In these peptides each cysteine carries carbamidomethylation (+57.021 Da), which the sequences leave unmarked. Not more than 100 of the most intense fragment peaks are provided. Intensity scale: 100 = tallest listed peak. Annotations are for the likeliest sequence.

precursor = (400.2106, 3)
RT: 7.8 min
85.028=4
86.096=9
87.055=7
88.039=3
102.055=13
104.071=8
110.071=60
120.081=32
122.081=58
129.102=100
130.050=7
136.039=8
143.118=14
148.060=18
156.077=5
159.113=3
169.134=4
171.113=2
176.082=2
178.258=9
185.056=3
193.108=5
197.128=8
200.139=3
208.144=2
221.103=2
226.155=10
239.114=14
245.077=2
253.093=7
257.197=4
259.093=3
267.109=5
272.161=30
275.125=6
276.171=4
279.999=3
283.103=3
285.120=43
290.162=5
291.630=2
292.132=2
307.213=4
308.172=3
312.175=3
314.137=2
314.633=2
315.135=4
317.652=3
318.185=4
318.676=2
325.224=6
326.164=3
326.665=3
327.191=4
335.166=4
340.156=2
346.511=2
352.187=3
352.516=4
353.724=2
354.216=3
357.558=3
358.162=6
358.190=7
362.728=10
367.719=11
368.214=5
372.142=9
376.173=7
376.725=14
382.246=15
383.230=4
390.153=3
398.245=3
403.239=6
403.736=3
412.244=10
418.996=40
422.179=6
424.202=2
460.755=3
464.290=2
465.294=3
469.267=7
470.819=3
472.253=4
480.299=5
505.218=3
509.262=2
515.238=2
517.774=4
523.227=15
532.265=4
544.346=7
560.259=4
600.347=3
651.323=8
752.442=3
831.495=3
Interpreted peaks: [(148.060, "y1"), (257.197, "b2"), (129.102, "b2^2+"), (465.294, "b4"), (327.191, "b6^2+"), (752.442, "b7"), (376.725, "b7^2+"), (412.244, "b8^2+"), (469.267, "b9^2+"), (130.050, "y1-18"), (245.077, "y2-17"), (318.185, "b6-18^2+"), (318.676, "b6-17^2+"), (367.719, "b7-18^2+"), (368.214, "b7-17^2+"), (403.239, "b8-18^2+"), (460.755, "b9-17^2+"), (517.774, "b10-17^2+"), (87.055, "imm N"), (102.055, "imm E"), (110.071, "imm H")]
Candidate peptides:
1) KKAHTSVANNE | 0.99
Formula: C49H83N17O18 | Cleavages seen: 7 of 10 | From protein: Uncharacterized protein NKAPD1 (NKAPD1, Q6ZUT1) | Organism: Homo sapiens | Measured neutral mass: 1197.610 Da

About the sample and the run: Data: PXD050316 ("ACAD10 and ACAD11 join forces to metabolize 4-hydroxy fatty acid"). The sample was sourced from Homo sapiens. Experimental condition: material: cell lysate affinity pull-down; extract: anti-HA pull-down. For digestion, Glu-C was used. Instrument: Orbitrap Fusion Lumos (fragmentation by HCD).